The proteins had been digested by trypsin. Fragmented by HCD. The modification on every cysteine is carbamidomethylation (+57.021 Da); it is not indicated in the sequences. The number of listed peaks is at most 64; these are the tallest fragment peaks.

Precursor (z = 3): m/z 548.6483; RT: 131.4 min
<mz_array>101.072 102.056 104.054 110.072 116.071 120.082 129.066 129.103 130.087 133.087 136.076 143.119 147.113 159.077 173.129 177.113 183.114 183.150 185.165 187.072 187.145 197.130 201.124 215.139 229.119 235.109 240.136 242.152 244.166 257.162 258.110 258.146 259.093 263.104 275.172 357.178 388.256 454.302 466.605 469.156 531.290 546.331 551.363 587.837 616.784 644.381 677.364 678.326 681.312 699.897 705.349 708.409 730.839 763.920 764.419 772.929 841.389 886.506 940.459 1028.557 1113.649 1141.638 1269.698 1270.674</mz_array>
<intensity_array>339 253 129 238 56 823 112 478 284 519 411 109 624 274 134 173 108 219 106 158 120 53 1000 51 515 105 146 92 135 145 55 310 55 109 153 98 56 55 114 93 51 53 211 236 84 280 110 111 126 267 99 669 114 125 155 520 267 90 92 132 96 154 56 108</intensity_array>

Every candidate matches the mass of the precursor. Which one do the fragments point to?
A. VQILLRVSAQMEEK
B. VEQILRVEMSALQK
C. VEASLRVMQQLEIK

Candidate B: VEQILRVEMSALQK.

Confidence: 99%
Peak labels: 147.113 = y1, 275.172 = y2, 388.256 = y3, 546.331 = y5, 677.364 = y6, 531.290 = y9^2+, 587.837 = y10^2+, 644.381 = y11^2+, 708.409 = y12^2+, 772.929 = y13^2+, 229.119 = b2, 357.178 = b3, 129.103 = y1-H2O, 130.087 = y1-NH3, 257.162 = y2-H2O, 258.146 = y2-NH3, 699.897 = y12-NH3^2+, 763.920 = y13-H2O^2+, 764.419 = y13-NH3^2+, 201.124 = a2, 159.077 = internal-SA, 242.152 = internal-QI, 258.110 = internal-EQ, 101.072 = imm(Q), 102.056 = imm(E), 104.054 = imm(M)